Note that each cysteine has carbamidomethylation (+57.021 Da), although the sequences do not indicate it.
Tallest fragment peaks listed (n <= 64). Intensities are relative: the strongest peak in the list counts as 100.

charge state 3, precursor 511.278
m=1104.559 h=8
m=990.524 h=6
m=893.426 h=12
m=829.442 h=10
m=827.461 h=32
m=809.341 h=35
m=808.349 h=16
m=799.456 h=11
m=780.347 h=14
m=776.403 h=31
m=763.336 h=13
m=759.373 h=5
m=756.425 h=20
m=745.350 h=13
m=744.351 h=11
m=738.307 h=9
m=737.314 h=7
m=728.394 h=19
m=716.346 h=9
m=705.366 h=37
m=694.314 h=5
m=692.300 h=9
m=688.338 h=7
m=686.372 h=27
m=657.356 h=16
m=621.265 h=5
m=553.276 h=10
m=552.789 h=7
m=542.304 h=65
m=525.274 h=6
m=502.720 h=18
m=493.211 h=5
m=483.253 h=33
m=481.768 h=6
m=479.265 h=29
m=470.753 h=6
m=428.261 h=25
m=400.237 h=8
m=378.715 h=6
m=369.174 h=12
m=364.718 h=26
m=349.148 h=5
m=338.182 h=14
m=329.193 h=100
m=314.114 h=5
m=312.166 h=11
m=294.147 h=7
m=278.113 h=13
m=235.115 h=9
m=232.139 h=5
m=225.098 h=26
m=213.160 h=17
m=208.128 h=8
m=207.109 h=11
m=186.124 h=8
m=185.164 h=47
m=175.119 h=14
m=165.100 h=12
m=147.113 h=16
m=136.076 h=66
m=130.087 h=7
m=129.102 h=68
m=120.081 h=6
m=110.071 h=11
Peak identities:
175.119 → y1 +R
232.139 → y2 +G
329.193 → y3 +P
165.100 → y3^2+
428.261 → y4 +V
542.304 → y5 +N
705.366 → y6 +Y
776.403 → y7 +A
129.102 → b2^2+ +KK
657.356 → b6
756.425 → b7 +V
378.715 → b7^2+
827.461 → b8 +A
990.524 → b9 +Y
1104.559 → b10 +N
552.789 → b10^2+
312.166 → y3-17
525.274 → y5-17
688.338 → y6-17
759.373 → y7-17
278.113 → int. YN
349.148 → int. AYN
136.076 → immonium Y
Plausible peptides:
1. KKVDEGVAYNVPGR (0.99)
Modifications: none
Chemical formula: C67H110N20O21
Share of listed intensity explained: 50%
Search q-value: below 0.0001
Measured neutral mass: 1530.812 Da

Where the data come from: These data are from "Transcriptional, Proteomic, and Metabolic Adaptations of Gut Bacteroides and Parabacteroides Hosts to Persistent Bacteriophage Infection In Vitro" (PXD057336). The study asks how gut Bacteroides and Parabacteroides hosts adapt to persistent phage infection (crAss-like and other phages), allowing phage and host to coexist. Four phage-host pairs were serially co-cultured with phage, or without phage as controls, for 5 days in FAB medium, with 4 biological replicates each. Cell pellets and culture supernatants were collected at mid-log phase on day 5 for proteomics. The protein sample was treated with trypsin for digestion. Fragment spectra were generated by HCD and measured on Orbitrap Exploris 480.